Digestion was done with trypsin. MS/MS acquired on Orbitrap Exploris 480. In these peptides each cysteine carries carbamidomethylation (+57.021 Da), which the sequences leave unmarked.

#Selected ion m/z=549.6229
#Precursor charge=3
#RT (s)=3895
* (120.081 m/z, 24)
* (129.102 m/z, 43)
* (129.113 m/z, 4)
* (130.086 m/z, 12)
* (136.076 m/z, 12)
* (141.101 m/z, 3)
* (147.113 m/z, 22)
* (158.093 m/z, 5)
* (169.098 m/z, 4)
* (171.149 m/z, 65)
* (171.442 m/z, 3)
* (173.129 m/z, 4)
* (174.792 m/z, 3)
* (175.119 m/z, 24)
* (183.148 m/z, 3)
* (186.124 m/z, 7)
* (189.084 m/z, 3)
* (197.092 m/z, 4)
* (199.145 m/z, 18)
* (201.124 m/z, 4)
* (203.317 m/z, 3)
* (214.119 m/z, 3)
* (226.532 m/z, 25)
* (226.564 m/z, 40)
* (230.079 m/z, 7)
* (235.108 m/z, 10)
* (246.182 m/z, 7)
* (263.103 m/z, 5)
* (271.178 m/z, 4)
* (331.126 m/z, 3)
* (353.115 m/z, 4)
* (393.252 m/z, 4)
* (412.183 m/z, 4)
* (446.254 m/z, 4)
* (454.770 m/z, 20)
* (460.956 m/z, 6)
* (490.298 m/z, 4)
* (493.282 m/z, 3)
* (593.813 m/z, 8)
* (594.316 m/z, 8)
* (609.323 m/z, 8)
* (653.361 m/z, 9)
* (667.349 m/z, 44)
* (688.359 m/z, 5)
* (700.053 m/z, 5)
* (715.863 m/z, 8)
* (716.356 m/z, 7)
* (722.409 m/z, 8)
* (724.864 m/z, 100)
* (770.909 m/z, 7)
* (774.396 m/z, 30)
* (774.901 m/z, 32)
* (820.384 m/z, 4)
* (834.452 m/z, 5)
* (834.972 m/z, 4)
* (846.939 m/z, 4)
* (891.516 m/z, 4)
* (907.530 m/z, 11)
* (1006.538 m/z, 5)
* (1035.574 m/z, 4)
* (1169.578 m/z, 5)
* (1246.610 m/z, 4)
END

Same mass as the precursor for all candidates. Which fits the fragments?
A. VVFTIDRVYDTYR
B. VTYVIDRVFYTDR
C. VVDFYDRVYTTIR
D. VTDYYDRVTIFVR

C fits best. Matched b and y fragment ions: 4 for A, 3 for B, 9 for C and 3 for D.

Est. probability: 99%
Peak assignments: 120.081 = imm F, 129.113 = imm R, 136.076 = imm Y, 158.093 = y1-NH3, 171.149 = a2, 175.119 = y1, 186.124 = y3-H2O++, 199.145 = b2, 235.108 = internal-DF-CO, 263.103 = internal-DF, 271.178 = y2-NH3, 446.254 = y7-NH3++, 454.770 = y7++, 490.298 = y4, 593.813 = y9++, 594.316 = y9++ isotope, 653.361 = y5, 667.349 = y10++, 715.863 = y11-H2O++, 716.356 = y11-NH3++, 724.864 = y11++, 774.396 = y12++, 774.901 = y12++ isotope, 1006.538 = y8-NH3